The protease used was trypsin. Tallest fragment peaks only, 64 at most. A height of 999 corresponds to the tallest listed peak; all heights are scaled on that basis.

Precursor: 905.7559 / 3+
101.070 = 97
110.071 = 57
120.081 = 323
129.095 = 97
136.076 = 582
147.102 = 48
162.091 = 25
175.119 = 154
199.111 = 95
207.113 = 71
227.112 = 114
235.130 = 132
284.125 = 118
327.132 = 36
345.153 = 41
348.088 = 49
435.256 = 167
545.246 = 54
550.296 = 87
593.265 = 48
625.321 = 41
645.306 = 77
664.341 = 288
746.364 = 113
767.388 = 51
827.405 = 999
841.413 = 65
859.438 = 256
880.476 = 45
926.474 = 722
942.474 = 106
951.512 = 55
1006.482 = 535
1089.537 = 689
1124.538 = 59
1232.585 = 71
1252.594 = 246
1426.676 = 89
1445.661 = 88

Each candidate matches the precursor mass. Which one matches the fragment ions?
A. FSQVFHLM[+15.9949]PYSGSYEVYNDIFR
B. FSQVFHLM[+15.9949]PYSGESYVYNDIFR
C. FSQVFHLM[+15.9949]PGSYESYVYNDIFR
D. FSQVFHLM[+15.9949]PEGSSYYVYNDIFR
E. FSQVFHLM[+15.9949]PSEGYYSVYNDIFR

D - FSQVFHLM[+15.9949]PEGSSYYVYNDIFR. b and y ions matched: 8 for A, 9 for B, 9 for C, 13 for D and 8 for E.

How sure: confident
Interpreted peaks:
m/z 175.119: y1
m/z 550.296: y4
m/z 664.341: y5
m/z 827.405: y6
m/z 926.474: y7
m/z 1089.537: y8
m/z 1252.594: y9
m/z 1426.676: y11
m/z 746.364: b6
m/z 859.438: b7
m/z 1006.482: b8
m/z 1232.585: b10
m/z 645.306: b11++
m/z 345.153: b3-H2O
m/z 1445.661: b13-H2O
m/z 207.113: a2
m/z 284.125: internal PEG
m/z 327.132: internal YY
m/z 101.070: Imm-Q
m/z 110.071: Imm-H
m/z 120.081: Imm-F
m/z 136.076: Imm-Y